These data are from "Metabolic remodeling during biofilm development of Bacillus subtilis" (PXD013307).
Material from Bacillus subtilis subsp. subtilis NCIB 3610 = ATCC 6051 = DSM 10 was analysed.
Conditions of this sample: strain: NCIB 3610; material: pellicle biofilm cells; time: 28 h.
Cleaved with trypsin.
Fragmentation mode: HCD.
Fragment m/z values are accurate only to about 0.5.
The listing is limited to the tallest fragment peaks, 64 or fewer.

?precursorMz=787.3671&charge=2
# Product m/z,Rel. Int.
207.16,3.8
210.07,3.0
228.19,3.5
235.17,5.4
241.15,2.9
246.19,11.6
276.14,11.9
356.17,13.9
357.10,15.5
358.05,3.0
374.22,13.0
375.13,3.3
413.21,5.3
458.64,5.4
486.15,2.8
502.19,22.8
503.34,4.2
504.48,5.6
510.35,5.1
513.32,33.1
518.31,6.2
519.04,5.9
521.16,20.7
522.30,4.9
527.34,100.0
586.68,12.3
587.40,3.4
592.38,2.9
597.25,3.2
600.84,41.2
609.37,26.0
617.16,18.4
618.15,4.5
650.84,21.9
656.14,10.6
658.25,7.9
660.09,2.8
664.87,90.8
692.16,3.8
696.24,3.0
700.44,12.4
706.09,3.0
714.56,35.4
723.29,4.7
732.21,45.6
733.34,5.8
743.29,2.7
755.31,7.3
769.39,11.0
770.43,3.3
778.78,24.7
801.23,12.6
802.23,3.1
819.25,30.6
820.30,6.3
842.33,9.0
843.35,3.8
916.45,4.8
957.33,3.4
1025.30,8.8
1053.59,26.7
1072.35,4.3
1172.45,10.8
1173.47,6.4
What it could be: {"RETDDDSPHFQVK": 0.99}
Theoretical neutral mass: 1572.7168 Da; Explained intensity: 66%; Cleavages seen: 9 of 12; Protein match: Uncharacterized protein YukJ (yukJ, C0SPB1); Taxon: Bacillus subtilis; Order not shown by the fragments: R1-D4
Matched peaks:
ion	m/z
y2-H2O	228.19
y2	246.19
y3-H2O	356.17
y3-NH3	357.10
y3-NH3 M+1	358.05
y3	374.22
y3 M+1	375.13
b4	502.19
y4	521.16
y4 M+1	522.30
b9^2	527.34
b10^2	600.84
b5	617.16
b5 M+1	618.15
y5	658.25
b11^2	664.87
y12-H2O^2	700.44
b12^2	714.56
b6	732.21
b6 M+1	733.34
y6	755.31
b7-H2O	801.23
b7	819.25
b7 M+1	820.30
y7	842.33
y7 M+1	843.35
b8	916.45
a10	1172.45